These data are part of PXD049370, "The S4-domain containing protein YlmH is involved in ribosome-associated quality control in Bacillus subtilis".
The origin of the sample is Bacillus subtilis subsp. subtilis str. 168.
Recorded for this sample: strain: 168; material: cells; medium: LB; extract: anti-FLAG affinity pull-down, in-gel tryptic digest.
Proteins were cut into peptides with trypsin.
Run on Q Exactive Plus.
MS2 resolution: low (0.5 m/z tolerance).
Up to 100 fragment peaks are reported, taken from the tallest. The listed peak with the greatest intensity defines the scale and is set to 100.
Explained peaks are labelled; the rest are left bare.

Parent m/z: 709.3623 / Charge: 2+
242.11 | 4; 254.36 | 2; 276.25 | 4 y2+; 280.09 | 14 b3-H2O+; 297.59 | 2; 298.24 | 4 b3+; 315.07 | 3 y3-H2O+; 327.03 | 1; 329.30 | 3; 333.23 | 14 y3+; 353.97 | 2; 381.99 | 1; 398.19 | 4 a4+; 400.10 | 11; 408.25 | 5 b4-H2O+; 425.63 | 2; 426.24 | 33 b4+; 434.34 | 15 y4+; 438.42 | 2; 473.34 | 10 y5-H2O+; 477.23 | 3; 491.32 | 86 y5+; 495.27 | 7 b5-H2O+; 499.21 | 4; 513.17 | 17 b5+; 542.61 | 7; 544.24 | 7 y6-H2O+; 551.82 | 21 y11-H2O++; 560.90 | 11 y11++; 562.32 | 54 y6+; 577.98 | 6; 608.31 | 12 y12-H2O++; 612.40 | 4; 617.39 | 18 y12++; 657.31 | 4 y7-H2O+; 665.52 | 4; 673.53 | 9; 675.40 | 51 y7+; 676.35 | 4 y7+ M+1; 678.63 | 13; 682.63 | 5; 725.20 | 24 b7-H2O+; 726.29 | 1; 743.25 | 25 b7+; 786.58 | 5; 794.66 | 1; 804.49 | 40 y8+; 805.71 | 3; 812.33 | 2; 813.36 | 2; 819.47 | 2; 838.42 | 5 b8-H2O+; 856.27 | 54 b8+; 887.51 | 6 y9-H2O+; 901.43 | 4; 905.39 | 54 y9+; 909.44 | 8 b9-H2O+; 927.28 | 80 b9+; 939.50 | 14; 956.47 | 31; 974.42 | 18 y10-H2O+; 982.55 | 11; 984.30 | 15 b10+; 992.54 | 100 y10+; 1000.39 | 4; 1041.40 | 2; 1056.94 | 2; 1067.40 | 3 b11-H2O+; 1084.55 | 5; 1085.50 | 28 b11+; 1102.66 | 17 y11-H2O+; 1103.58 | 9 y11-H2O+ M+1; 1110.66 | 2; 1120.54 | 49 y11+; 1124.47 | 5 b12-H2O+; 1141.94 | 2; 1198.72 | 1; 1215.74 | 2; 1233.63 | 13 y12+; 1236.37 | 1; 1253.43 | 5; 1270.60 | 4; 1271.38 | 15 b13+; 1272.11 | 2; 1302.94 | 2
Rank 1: [Delta:H(2)C(2)]-ASIQSTEIAGTGEK
How sure: highly likely, 85%
Not ruled out: anything else - less likely, 15%
Theoretical neutral mass: 1416.7096 Da; Precursor mass error: +0.3 ppm; Bonds covered: 12 of 13; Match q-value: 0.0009; Protein match: Methyl-accepting chemotaxis protein McpB (mcpB, P39215); Species: Bacillus subtilis; Precursor neutral mass: 1416.710 Da